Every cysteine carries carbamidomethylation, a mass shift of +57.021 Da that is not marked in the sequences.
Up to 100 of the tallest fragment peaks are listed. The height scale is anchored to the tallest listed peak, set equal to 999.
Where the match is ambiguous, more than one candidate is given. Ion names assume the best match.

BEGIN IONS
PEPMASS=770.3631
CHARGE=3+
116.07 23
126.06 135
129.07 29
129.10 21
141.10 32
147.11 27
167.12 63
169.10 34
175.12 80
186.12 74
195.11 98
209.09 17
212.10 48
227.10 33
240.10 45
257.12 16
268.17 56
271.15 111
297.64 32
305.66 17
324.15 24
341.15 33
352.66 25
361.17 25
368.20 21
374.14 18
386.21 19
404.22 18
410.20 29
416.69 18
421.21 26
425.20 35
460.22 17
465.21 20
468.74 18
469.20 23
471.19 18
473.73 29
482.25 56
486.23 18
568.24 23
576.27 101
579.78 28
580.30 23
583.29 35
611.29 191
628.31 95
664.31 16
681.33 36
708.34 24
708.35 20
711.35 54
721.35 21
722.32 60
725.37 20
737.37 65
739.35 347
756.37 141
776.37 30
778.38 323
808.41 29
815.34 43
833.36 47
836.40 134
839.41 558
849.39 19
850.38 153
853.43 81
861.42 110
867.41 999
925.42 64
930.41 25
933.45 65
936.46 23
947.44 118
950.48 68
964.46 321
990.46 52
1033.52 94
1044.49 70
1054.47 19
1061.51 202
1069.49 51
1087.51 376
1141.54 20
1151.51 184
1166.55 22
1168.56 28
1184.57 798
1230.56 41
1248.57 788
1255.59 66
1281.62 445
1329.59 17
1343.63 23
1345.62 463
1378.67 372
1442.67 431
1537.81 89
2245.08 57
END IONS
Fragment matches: 175.12 y1 +R; 404.22 y3 +TQ; 681.33 y5 +SW(kyn); 778.38 y6 +P; 925.42 y7 +M(ox); 1054.47 y8 +E; 1151.51 y9 +P; 576.27 y9²⁺; 1248.57 y10 +P; 1345.62 y11 +P; 1442.67 y12 +P; 271.15 b3 +GGR; 368.20 b4 +P; 482.25 b5 +N; 611.29 b6 +E; 739.35 b7 +Q; 867.41 b8 +Q; 964.46 b9 +P; 1061.51 b10 +P; 579.78 b11²⁺ +P; 628.31 b12²⁺ +P; 386.21 y3-H2O; 664.31 y5-NH3; 861.42 y7-CH4SO; 990.46 y8-CH4SO; 1087.51 y9-CH4SO; 1184.57 y10-CH4SO; 1230.56 y10-H2O; 1281.62 y11-CH4SO; 1378.67 y12-CH4SO; 297.64 b6-NH3²⁺; 722.32 b7-NH3; 361.17 b7-H2O²⁺; 849.39 b8-H2O; 850.38 b8-NH3; 425.20 b8-H2O²⁺; 947.44 b9-NH3; 473.73 b9-H2O²⁺; 1044.49 b10-NH3; 1141.54 b11-NH3; 583.29 a6; 711.35 a7; 839.41 a8; 936.46 a9; 1033.52 a10; 167.12 internal-PP-CO; 195.11 internal-PP; 209.09 internal-PE-H2O; 212.10 internal-PN; 227.10 internal-PE; 257.12 internal-QQ; 324.15 internal-PPE; 341.15 internal-PNE; 374.14 internal-PEM(ox); 421.21 internal-PPPE; 471.19 internal-PPEM(ox); 568.24 internal-PPPEM(ox)
Putative peptide: GGRPNEQQPPPPEM(ox)PSW(kyn)TQR (confidence 90%)
Mass error: +0.9 ppm
Cleavages seen: 15 of 19
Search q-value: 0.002

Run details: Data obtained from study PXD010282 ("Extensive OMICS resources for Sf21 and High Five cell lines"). Organisms in this study: Spodoptera frugiperda and Trichoplusia ni. Experimental condition: strain: Sf21; material: cells; extract: tryptic peptides, high pH reversed-phase prefractionated; method: MaxQuant Andromeda peak list, HCD FTMS. Protease: trypsin. Fragment m/z values are singly charged equivalents where a charge could be assigned, and as recorded otherwise.